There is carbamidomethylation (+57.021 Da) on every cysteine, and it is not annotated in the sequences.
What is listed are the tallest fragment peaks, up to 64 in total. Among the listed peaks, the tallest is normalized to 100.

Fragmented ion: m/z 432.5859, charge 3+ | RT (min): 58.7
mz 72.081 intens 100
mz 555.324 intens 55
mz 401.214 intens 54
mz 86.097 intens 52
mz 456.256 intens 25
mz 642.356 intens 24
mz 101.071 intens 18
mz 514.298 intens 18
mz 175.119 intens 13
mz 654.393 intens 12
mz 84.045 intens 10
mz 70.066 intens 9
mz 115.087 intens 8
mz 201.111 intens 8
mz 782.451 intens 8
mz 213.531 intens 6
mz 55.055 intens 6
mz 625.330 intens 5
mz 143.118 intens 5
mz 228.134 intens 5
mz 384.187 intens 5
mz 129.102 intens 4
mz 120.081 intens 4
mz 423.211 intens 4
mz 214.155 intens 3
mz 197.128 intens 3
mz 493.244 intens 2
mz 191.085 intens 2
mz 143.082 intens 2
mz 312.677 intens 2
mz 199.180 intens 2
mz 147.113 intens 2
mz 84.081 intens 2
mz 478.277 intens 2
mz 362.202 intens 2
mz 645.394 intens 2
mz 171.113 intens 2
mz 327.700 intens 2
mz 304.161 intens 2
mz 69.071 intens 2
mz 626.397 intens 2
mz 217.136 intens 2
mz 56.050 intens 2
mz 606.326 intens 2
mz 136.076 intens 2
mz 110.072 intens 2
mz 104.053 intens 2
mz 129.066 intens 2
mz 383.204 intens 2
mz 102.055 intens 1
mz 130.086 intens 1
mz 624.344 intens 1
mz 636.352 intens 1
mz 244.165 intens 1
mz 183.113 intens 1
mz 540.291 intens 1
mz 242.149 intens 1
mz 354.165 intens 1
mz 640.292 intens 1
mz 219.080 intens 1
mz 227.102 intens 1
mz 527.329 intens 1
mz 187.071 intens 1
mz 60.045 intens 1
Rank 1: RALDVVQIPER
Confidence: 99%
Modified residues: none
Molecular formula: C56H98N18O17
Calculated monoisotopic mass: 1294.7357 Da
Precursor mass error: +0.1 ppm
Bond coverage: 7 of 10
Protein: Glutamate dehydrogenase (CNAG_01577, J9VTK1)
Order not shown by the fragments: R1-D4
Ion assignments: {"imm V": 72.08, "b5": 555.32, "y3": 401.21, "imm L/I": 86.10, "b4": 456.26, "y5": 642.36, "imm Q": 101.07, "y4": 514.30, "y1": 175.12, "b6": 654.39, "imm E-H2O": 84.05, "imm P": 70.07, "y3++": 201.11, "b7": 782.45, "y5-NH3": 625.33, "internal VQ": 228.13, "y3-NH3": 384.19, "internal QI-CO": 214.16, "y5-H2O++": 312.68, "b6++": 327.70, "y2": 304.16, "a6": 626.40, "y3-H2O": 383.20, "imm E": 102.06, "y5-H2O": 624.34, "internal QI": 242.15, "internal PE": 227.10, "a5": 527.33}

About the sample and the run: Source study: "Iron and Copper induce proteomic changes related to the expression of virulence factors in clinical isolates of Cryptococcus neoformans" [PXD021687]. Organism: Cryptococcus neoformans VNI. Conditions of this sample: strain: clinical isolate 2807 (VNI); material: cytoplasmic protein extract of yeast cells; medium: minimal medium. The enzyme used for digestion was trypsin. Measurements were performed with Q Exactive HF as the instrument.